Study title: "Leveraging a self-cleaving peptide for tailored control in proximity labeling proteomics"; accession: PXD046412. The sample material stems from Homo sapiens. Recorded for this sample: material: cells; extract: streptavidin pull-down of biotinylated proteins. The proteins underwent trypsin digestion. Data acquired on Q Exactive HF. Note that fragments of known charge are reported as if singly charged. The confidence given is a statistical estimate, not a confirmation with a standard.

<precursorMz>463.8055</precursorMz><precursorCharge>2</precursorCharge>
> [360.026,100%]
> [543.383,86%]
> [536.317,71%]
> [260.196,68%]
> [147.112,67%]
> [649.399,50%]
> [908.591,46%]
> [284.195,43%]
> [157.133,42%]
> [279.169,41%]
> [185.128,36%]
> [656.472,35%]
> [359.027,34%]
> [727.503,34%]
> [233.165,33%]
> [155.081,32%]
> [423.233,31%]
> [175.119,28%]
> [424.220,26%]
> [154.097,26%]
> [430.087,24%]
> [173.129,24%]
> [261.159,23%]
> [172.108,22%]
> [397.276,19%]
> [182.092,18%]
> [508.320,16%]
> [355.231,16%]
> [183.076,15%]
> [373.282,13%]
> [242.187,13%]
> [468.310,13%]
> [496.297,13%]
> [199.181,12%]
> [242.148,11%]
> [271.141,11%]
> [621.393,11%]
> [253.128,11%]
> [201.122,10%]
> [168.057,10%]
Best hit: QAALGLILK (99%)
Modified residues: none
Chemical formula: C43H79N11O11
Calculated monoisotopic mass: 925.5961 Da
Precursor error: +0.4 ppm
Cleavages seen: 6 of 8
From protein: Methylcrotonoyl-CoA carboxylase subunit alpha, mitochondrial (MCCC1, Q96RQ3)
Taxon: Homo sapiens
Precursor neutral mass: 925.596 Da
Specificity: one end was not made by the enzyme
Stretches of unproven order: Q1-A2, G5-L6
Peak labels: {"147.112": "y1", "157.133": "AL-CO internal", "172.108": "a2", "182.092": "b2-H2O", "183.076": "b2-NH3", "185.128": "AL internal", "242.148": "ALG internal", "242.187": "y2-H2O", "253.128": "b3-H2O", "260.196": "y2", "271.141": "b3", "284.195": "LGL internal", "355.231": "ALGL internal", "373.282": "y3", "397.276": "LGLI internal", "423.233": "b5-H2O", "424.220": "b5-NH3", "536.317": "b6-H2O", "543.383": "y5", "649.399": "b7-H2O", "656.472": "y6", "727.503": "y7"}